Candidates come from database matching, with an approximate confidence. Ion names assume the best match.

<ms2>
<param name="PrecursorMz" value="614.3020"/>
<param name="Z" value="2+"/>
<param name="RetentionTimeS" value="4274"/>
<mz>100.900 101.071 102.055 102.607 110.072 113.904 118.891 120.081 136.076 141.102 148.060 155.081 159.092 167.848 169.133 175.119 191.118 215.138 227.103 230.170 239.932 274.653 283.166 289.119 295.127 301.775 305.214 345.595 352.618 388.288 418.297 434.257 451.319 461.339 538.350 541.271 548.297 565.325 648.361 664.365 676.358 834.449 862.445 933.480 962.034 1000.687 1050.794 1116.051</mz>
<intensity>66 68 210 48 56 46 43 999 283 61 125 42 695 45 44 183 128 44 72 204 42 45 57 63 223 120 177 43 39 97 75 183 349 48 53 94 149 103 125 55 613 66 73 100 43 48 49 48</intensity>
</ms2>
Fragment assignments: 148.060 = y1 +E; 295.127 = y2 +F; 434.257 = b1 +(tmtpro)-E; 548.297 = b2 +N; 676.358 = b3 +Q; 862.445 = b4 +W; 933.480 = b5 +A; 648.361 = a3; 101.071 = imm. Q; 102.055 = imm. E; 120.081 = imm. F; 159.092 = imm. W; 305.214 = whole tag
Best candidate: (tmtpro)-ENQWAFE (confidence 0.98)
Chemical formula: C50[13C]7H79N11[15N]2O17; Monoisotopic mass: 1226.5892 Da; Error: +0.2 ppm; Share of listed intensity explained: 56%; Backbone bonds with an ion: 6 of 6; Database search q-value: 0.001

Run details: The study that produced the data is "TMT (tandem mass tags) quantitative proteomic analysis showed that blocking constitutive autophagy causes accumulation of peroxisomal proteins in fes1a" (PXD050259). Organism: Arabidopsis thaliana. Nine-day-old seedlings were lysed in SDT buffer, digested with trypsin by FASP, and 100 µg peptides per sample were TMT-labelled. The pooled peptides were fractionated and analysed by LC-MS/MS on a Q Exactive HF. Conditions of this sample: material: seedlings; medium: MS solid medium. Proteins were subjected to digestion with trypsin. Instrument: Q Exactive HF; fragmentation: HCD.